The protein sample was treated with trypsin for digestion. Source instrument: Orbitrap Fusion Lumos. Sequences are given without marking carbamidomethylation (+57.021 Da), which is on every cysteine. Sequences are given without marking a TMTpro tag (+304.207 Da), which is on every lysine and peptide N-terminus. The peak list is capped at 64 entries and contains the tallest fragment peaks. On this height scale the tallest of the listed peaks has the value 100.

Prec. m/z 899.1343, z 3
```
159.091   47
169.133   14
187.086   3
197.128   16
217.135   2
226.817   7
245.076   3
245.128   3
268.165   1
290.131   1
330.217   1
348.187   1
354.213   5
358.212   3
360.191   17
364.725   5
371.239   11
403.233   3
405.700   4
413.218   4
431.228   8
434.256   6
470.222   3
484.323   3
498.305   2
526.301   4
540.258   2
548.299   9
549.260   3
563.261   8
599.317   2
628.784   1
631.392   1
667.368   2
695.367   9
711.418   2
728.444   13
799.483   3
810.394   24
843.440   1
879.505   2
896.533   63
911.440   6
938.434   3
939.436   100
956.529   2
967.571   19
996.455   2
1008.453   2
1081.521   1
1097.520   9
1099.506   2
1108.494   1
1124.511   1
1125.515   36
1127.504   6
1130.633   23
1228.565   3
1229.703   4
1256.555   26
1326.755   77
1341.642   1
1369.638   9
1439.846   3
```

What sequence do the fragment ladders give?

Converting the precursor at m/z 899.1343 (3+) to neutral mass gives 2694.381 Da.

y ions in order from the C-terminus, measured from water plus a proton (19.018):
y? 371.239: +352.221 = a gap (residues unknown)
y? 484.323: +113.084 = L/I
y? 631.392: +147.069 = F
y? 728.444: +97.052 = P
y? 799.483: +71.039 = A
y? 896.533: +97.050 = P
y? 967.571: +71.038 = A
y? 1130.633: +163.062 = Y
y? 1229.703: +99.070 = V
y? 1326.755: +97.052 = P
y? 1439.846: +113.091 = L/I
Intact peptide (MH+) less the final y ion: 1255.54 = a gap (residues unknown)

b series, reading in from the N-terminus, initial value a proton (1.007):
b1 434.256: +433.249 = E with the terminal +304.21
b2 548.299: +114.043 = N
b3 695.367: +147.068 = F
b4 810.394: +115.027 = D
b5 939.436: +129.042 = E
b6 1125.515: +186.079 = W
b7 1256.555: +131.040 = M
b8 1369.638: +113.083 = L/I

That gives ENFDEWMLPVYAPAPFL[gap 352.221]; these steps do not settle the rest. Any L could be I.

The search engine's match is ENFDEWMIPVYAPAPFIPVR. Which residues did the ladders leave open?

Gap 352.221 -> PVR (352.222)
Whole peptide: calculated 2694.384 Da, measured 2694.381.

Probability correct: 99%
Peak assignments:
| m/z | ion |
|---|---|
| 159.091 | W immonium |
| 169.133 | internal-PV-CO |
| 197.128 | internal-PV |
| 217.135 | internal-PF-CO |
| 245.076 | internal-DE |
| 245.128 | internal-PF |
| 354.213 | y3-NH3 |
| 358.212 | internal-PFI |
| 360.191 | internal-PVY |
| 364.725 | y6^2 |
| 371.239 | y3 |
| 413.218 | internal-PAPF |
| 431.228 | internal-PVYA |
| 434.256 | b1 |
| 484.323 | y4 |
| 526.301 | internal-PAPFI |
| 548.299 | b2 |
| 599.317 | internal-PVYAPA |
| 631.392 | y5 |
| 667.368 | a3 |
| 695.367 | b3 |
| 711.418 | y6-NH3 |
| 728.444 | y6 |
| 799.483 | y7 |
| 810.394 | b4 |
| 879.505 | y8-NH3 |
| 896.533 | y8 |
| 911.440 | a5 |
| 939.436 | b5 |
| 967.571 | y9 |
| 1097.520 | a6 |
| 1108.494 | b6-NH3 |
| 1125.515 | b6 |
| 1130.633 | y10 |
| 1228.565 | a7 |
| 1229.703 | y11 |
| 1256.555 | b7 |
| 1326.755 | y12 |
| 1341.642 | a8 |
| 1369.638 | b8 |
| 1439.846 | y13 |